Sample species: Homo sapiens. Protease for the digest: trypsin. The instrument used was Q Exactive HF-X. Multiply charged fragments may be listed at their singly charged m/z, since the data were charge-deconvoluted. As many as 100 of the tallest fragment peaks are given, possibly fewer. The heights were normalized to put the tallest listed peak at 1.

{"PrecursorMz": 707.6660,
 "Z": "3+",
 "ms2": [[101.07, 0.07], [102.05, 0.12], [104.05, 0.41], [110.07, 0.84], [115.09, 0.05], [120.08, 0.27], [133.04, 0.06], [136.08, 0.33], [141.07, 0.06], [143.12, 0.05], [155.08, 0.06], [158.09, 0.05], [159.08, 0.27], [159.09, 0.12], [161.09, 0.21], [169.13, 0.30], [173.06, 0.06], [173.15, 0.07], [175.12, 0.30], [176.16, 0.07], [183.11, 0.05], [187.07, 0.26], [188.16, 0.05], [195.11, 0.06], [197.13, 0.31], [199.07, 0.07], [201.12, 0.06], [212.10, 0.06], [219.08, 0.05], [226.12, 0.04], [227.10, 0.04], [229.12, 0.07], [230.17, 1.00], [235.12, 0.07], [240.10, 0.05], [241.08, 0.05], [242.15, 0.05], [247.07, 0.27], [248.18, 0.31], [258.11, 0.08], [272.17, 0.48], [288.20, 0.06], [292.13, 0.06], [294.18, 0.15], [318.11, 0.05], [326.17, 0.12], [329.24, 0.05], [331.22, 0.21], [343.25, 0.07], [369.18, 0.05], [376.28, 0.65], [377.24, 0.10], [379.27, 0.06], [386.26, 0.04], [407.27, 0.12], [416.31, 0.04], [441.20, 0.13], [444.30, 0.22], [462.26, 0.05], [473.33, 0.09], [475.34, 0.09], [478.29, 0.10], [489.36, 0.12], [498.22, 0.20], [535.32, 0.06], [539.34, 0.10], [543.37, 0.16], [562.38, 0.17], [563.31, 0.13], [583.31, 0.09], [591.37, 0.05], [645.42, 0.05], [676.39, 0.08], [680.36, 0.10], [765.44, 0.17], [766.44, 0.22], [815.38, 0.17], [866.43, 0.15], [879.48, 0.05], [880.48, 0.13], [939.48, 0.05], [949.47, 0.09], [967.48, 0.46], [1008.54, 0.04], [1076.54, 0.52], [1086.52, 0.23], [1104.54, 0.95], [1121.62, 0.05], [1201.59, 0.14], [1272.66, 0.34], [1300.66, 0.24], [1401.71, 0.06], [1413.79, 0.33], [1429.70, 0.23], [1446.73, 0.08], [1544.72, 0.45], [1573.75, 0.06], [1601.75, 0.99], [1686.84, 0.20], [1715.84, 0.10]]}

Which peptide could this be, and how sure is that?
(+229.16)-FTLDC(+57.02)THPVEDGIMDAA
Posterior probability: 99%

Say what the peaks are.
102.05 imm E, 104.05 imm M, 110.07 imm H, 120.08 imm F, 133.04 imm C(cam), 161.09 y2, 230.17 tag ion, 258.11 y3-H2O, 318.11 MDA internal, 326.17 PVE internal, 377.24 b1, 441.20 PVED internal, 478.29 b2, 498.22 PVEDG internal, 591.37 b3, 866.43 b5, 939.48 a6, 949.47 b6-H2O, 967.48 b6, 1076.54 a7, 1086.52 b7-H2O, 1104.54 b7, 1201.59 b8, 1272.66 a9, 1300.66 b9, 1401.71 a10, 1429.70 b10, 1544.72 b11, 1573.75 a12, 1601.75 b12